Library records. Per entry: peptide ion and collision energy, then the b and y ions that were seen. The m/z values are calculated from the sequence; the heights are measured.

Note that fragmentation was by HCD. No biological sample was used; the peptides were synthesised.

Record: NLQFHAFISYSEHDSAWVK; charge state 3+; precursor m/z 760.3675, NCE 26
(147.1128, 90) "y1"
(228.1343, 49) "b2"
(246.1812, 32) "y2"
(356.1928, 47) "b3"
(421.7114, 43) "y7++"
(503.2613, 11) "b4"
(529.7487, 14) "y9++"
(590.3297, 14) "y5"
(611.2804, 9) "y10++"
(640.3202, 20) "b5"
(654.7964, 46) "y11++"
(705.3566, 37) "y6"
(711.3573, 12) "b6"
(784.8726, 20) "y13++"
(820.3912, 53) "y14++"
(842.4155, 46) "y7"
(845.3864, 13) "b14++"
(888.9025, 100) "b15++"
(888.9207, 100) "y15++"
(924.4210, 55) "b16++"
(962.4548, 86) "y16++"
(1017.4607, 47) "b17++"
(1026.4841, 56) "y17++"
(1058.4901, 36) "y9"
(1066.9949, 45) "b18++"

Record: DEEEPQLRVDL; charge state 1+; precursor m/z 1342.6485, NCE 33
(245.0768, 4) "b2"
(374.1194, 6) "b3"
(502.2984, 5) "y4"
(503.1620, 9) "b4"
(600.2148, 1) "b5"
(615.3824, 5) "y5"
(728.2733, 6) "b6"
(743.4410, 1) "y6"
(840.4938, 100) "y7"
(841.3574, 7) "b7"
(969.5364, 31) "y8"
(997.4585, 14) "b8"
(1096.5270, 12) "b9"
(1098.5790, 19) "y9"
(1211.5538, 49) "b10"
(1227.6216, 58) "y10"

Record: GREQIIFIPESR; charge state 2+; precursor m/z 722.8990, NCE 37
(175.1190, 36) "y1"
(214.1299, 12) "b2"
(262.1510, 100) "y2"
(343.1725, 14) "b3"
(349.2032, 2) "b6++"
(391.1936, 3) "y3"
(422.7374, 2) "b7++"
(488.2463, 38) "y4"
(584.3151, 11) "b5"
(601.3304, 12) "y5"
(694.3882, 2) "y11++"
(697.3992, 15) "b6"
(748.3988, 32) "y6"
(844.4676, 37) "b7"
(861.4828, 35) "y7"
(957.5516, 26) "b8"
(974.5670, 15) "y8"
(1054.6044, 1) "b9"
(1102.6255, 9) "y9"
(1183.6470, 24) "b10"
(1231.6681, 12) "y10"
(1270.6790, 3) "b11"

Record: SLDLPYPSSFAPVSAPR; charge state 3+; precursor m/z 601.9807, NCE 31
(175.1190, 10) "y1"
(201.1234, 56) "b2"
(272.1717, 6) "y2"
(313.6847, 53) "y6++"
(316.1503, 75) "b3"
(343.2088, 6) "y3"
(349.2032, 5) "y7++"
(429.2344, 6) "b4"
(430.2408, 49) "y4"
(526.2871, 4) "b5"
(529.3093, 20) "y5"
(558.2958, 21) "y11++"
(626.3621, 100) "y6"
(639.8275, 6) "y12++"
(688.3539, 8) "y13++"
(689.3505, 13) "b6"
(697.3992, 16) "y7"
(744.8959, 4) "y14++"
(844.4676, 8) "y8"
(931.4996, 3) "y9"
(960.4673, 2) "b9"
(1018.5316, 6) "y10"
(1115.5844, 32) "y11"
(1278.6477, 5) "y12"

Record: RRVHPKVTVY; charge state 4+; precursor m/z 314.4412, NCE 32
(157.1084, 10) "b2++"
(182.0812, 86) "y1"
(183.7838, 10) "b4+++"
(206.6426, 3) "b3++"
(258.8330, 6) "b6+++"
(275.1721, 53) "b4++"
(291.8558, 4) "b7+++"
(313.2095, 3) "b2"
(323.6984, 17) "b5++"
(325.5384, 5) "b8+++"
(387.7459, 100) "b6++"
(412.2779, 6) "b3"
(437.2801, 18) "b7++"
(487.8040, 7) "b8++"
(549.3369, 19) "b4"
(646.3896, 12) "b5"

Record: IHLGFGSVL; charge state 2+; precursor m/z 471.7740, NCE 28
(132.1019, 92) "y1"
(231.1703, 20) "y2"
(251.1503, 19) "b2"
(356.6925, 10) "b7++"
(364.2343, 16) "b3"
(406.2267, 2) "b8++"
(421.2558, 6) "b4"
(568.3242, 14) "b5"
(625.3456, 18) "b6"
(712.3777, 100) "b7"
(811.4461, 49) "b8"

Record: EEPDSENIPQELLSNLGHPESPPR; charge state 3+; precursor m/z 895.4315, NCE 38
(175.1190, 21) "y1"
(259.0925, 9) "b2"
(272.1717, 7) "y2"
(369.2245, 34) "y3"
(410.2090, 9) "y7++"
(456.2565, 46) "y4"
(652.3413, 7) "y12++"
(682.3519, 100) "y6"
(773.4046, 8) "y14++"
(819.4108, 18) "y7"
(837.4339, 7) "y15++"
(876.4323, 42) "y8"
(885.9603, 23) "y16++"
(989.5163, 16) "y9"
(1103.5592, 13) "y10"
(1190.5913, 42) "y11"
(1303.6753, 25) "y12"
(1416.7594, 19) "y13"
(1545.8020, 17) "y14"

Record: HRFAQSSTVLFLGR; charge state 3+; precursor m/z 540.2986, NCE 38
(175.1190, 66) "y1"
(232.1404, 18) "y2"
(256.6400, 7) "b4++"
(294.1673, 9) "b2"
(320.6693, 33) "b5++"
(345.2245, 28) "y3"
(364.1854, 21) "b6++"
(407.7014, 9) "b7++"
(441.2357, 3) "b3"
(458.2252, 8) "b8++"
(492.2929, 73) "y4"
(507.7594, 4) "b9++"
(512.2728, 16) "b4"
(605.3770, 100) "y5"
(640.3314, 20) "b5"
(704.4454, 34) "y6"
(727.3634, 8) "b6"
(805.4930, 20) "y7"
(814.3954, 5) "b7"
(892.5251, 8) "y8"
(915.4431, 9) "b8"
(979.5571, 8) "y9"
(1014.5115, 5) "b9"

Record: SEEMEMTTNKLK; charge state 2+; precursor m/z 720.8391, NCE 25
(147.1128, 30) "y1"
(217.0819, 59) "b2"
(346.1245, 77) "b3"
(477.1650, 16) "b4"
(548.2805, 41) "y9++"
(606.2076, 17) "b5"
(612.8018, 99) "y10++"
(677.3231, 20) "y11++"
(704.4301, 51) "y6"
(835.4706, 78) "y7"
(964.5132, 100) "y8"
(1095.5537, 34) "y9"
(1224.5963, 40) "y10"
(1294.5653, 34) "b11"

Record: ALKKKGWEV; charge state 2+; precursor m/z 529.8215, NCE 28
(118.0863, 4) "y1"
(185.1284, 18) "b2"
(247.1288, 6) "y2"
(406.7607, 7) "b7++"
(437.7609, 66) "y7++"
(441.3184, 6) "b4"
(471.2820, 100) "b8++"
(494.3029, 24) "y8++"
(569.4133, 7) "b5"
(618.3246, 21) "y5"
(626.4348, 5) "b6"
(746.4196, 45) "y6"
(812.5141, 15) "b7"
(874.5145, 53) "y7"
(941.5567, 5) "b8"

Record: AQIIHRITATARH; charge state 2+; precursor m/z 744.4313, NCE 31
(156.0768, 17) "y1"
(200.1030, 15) "b2"
(313.1870, 13) "b3"
(563.3300, 3) "b5"
(588.8460, 4) "b11++"
(644.8835, 5) "y11++"
(656.3475, 6) "y6"
(666.8966, 100) "b12++"
(719.4311, 4) "b6"
(769.4315, 9) "y7"
(1176.6848, 6) "b11"

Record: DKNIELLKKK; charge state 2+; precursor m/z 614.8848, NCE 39
(147.1128, 100) "y1"
(244.1292, 49) "b2"
(275.2078, 45) "y2"
(358.1721, 32) "b3"
(403.3027, 30) "y3"
(516.3868, 16) "y4"
(629.4709, 13) "y5"
(713.3828, 18) "b6"
(758.5134, 34) "y6"
(871.5975, 23) "y7"
(985.6404, 23) "y8"